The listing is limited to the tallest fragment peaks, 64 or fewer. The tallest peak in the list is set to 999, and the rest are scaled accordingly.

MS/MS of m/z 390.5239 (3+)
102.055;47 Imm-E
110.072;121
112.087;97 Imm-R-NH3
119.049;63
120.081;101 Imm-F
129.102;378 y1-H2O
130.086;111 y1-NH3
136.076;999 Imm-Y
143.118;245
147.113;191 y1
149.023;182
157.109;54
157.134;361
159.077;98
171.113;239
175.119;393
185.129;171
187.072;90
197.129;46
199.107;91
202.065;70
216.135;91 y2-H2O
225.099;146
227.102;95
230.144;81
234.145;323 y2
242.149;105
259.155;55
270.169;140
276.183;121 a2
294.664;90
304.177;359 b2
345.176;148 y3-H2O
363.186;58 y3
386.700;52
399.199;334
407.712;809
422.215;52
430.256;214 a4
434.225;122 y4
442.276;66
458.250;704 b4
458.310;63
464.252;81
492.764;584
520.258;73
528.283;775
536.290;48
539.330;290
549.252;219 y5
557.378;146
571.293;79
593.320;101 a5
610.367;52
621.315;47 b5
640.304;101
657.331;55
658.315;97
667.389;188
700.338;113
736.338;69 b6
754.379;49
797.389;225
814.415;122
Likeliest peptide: RFPGYDAESK
Confidence: high
Also possible: nothing close
Precursor error: -1.2 ppm
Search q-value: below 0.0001
From protein: Large ribosomal subunit protein uL18 (DPMN_151457, A0A9D4J6Z2)
Residues: 179-188
Order not fixed by the main ion series: R1-F2, P3-G4

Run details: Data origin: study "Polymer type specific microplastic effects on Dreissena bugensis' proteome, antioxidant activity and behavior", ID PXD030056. Source organism: Dreissena rostriformis bugensis. Sample details: material: digestive gland. Proteins were proteolysed with trypsin. Note that the instrument was Q Exactive HF-X.